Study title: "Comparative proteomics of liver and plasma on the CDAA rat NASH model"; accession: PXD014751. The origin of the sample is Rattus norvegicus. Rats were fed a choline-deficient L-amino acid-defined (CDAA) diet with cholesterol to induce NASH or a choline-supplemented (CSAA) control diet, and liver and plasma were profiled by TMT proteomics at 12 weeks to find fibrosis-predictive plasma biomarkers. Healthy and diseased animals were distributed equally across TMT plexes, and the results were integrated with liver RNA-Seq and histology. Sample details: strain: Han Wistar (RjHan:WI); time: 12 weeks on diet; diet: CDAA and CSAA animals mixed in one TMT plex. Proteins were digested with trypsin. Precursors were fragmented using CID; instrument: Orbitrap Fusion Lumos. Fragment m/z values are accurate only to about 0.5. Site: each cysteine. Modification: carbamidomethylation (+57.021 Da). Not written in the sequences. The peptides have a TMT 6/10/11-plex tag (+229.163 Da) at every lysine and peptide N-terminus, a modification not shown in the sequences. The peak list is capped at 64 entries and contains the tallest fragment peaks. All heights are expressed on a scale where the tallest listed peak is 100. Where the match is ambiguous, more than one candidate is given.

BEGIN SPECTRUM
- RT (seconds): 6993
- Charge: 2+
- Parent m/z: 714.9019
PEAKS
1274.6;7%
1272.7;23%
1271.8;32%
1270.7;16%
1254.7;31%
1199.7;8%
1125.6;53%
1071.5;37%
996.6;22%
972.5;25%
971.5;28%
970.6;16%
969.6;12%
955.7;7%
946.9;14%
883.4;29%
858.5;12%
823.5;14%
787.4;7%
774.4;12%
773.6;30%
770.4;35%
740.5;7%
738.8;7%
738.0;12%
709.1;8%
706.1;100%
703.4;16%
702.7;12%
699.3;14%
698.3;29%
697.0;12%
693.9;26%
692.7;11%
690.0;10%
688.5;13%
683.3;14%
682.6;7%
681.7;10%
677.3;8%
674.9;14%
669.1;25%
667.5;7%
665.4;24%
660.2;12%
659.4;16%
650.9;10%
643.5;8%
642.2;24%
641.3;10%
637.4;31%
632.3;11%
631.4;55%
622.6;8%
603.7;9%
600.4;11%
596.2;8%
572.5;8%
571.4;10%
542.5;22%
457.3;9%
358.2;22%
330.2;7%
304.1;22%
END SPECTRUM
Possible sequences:
1. QVNAQLLEER, 99%
Molecular formula: C58[13C]4H106N17[15N]O20 | Calculated monoisotopic mass: 1427.7935 Da | Error: -3.0 ppm | Explained intensity: 40% | Bonds covered: 9 of 9 | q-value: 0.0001 | Order taken from the database: none
Annotation: 304.1 (y_2); 330.2 (a_1); 358.2 (b_1); 457.3 (b_2); 571.4 (b_3); 641.3 (y_5-18); 642.2 (b_4); 659.4 (y_5); 706.1 (p-18^2+); 770.4 (b_5); 787.4 (y_6); 858.5 (y_7); 883.4 (b_6); 972.5 (y_8); 996.6 (b_7); 1071.5 (y_9); 1125.6 (b_8); 1254.7 (b_9)